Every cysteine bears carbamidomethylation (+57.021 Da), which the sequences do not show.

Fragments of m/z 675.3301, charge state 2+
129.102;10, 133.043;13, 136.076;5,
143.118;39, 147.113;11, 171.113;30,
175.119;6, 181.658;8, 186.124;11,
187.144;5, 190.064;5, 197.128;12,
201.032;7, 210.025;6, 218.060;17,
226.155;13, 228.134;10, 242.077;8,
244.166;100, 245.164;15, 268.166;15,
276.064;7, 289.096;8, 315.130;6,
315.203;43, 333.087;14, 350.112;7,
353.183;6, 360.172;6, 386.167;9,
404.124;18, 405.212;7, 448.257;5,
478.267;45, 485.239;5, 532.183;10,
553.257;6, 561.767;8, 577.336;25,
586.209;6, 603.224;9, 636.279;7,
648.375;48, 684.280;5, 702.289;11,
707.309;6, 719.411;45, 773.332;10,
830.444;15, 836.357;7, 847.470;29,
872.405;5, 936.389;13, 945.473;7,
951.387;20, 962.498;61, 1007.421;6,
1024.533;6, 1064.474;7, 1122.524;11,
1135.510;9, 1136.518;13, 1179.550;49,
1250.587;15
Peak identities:
y1 +K 147.113
y2 +P 244.166
y3 +A 315.203
y4 +Y 478.267
y5 +V 577.336
y6 +A 648.375
y7 +A 719.411
y8 +Q 847.470
y9 +D 962.498
y10 +C 1122.524
y10²⁺ 561.767
y11 +G 1179.550
y12 +A 1250.587
b2 +VA 171.113
b3 +G 228.134
b7 702.289
b8 +A 773.332
y1-H2O 129.102
y2-H2O 226.155
y8-NH3 830.444
y9-NH3 945.473
y10-NH3²⁺ 553.257
b7-H2O 684.280
a2 143.118
internal GC-CO 190.064
internal GC 218.060
internal CD 276.064
internal AGC 289.096
internal DQA 315.130
internal GCD 333.087
internal DQAA 386.167
internal CDQ 404.124
internal AAVY 405.212
C(cam) immonium 133.043
Y immonium 136.076
Best hit: VAGCDQAAVYAPK, 99%
Modifications: only the fixed ones
Molecular formula: C58H92N16O19S
Monoisotopic mass: 1348.6445 Da
Precursor error: +0.8 ppm
Matched intensity: 76%
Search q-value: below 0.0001
Protein match: 3-oxoacyl-[acyl-carrier-protein] synthase 1 (kasA, P9WQD9)
Taxon: Mycobacterium tuberculosis
Precursor neutral mass: 1348.646 Da

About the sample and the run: This one is from Mycobacterium tuberculosis H37Rv. Cleavage enzyme: trypsin. Measurements were performed with Orbitrap Eclipse as the instrument.